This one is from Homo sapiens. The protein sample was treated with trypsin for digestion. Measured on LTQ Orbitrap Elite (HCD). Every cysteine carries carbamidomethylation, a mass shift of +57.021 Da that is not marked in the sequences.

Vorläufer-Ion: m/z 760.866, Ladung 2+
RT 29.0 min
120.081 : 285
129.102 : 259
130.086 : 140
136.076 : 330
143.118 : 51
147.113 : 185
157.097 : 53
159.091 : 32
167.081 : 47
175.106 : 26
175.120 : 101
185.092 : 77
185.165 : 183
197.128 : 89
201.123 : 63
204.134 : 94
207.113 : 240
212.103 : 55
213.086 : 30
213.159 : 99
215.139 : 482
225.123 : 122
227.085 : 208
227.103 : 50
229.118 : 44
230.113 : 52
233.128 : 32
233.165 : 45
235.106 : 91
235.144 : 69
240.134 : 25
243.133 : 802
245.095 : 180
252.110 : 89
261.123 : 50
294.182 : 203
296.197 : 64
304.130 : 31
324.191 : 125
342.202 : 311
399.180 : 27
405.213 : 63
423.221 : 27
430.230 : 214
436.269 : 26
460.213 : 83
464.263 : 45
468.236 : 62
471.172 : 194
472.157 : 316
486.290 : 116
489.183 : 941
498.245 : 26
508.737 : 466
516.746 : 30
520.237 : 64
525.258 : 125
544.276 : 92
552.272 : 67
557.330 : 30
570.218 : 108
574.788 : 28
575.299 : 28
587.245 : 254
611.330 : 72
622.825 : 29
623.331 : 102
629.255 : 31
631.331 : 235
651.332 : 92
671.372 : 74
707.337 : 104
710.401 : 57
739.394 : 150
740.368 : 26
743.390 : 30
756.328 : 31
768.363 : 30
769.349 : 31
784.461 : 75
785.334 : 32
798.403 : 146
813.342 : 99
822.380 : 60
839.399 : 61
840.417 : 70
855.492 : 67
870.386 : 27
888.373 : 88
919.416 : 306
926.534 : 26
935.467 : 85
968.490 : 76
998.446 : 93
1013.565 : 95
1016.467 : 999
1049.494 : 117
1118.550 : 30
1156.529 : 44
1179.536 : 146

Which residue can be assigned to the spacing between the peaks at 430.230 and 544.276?
The residue matching the gap of 114.046 is asparagine (N), residue mass 114.043.

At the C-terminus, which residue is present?
K, that is, lysine.

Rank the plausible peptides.
ELVYPPDYNPEGK [near certain]

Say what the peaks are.
1016.467 [y9] | 243.133 [b2] | 215.139 [a2] | 508.737 [y9(2+)] | 136.076 [Imm-Y] | 342.202 [b3] | 919.416 [y8] | 129.102 [y1-H2O] | 587.245 [internal PPDYN] | 430.230 [y4] | 147.113 [y1] | 1179.536 [y10] | 130.086 [y1-NH3] | 324.191 [b3-H2O] | 225.123 [b2-H2O] | 707.337 [y6] | 204.134 [y2] | 544.276 [y5] | 460.213 [y8(2+)]

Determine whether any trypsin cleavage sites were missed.
None were missed.

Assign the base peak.
The ion y9 gives the peak at m/z 1016.467; it corresponds to the last 9 residues (PPDYNPEGK), charge 1+.

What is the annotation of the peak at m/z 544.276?
The peak at m/z 544.276 is assigned to y5, which represents the last 5 residues (NPEGK), charge 1+.

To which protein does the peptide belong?
X-ray repair cross-complementing protein 6 (XRCC6, P12956), residues 527 to 539.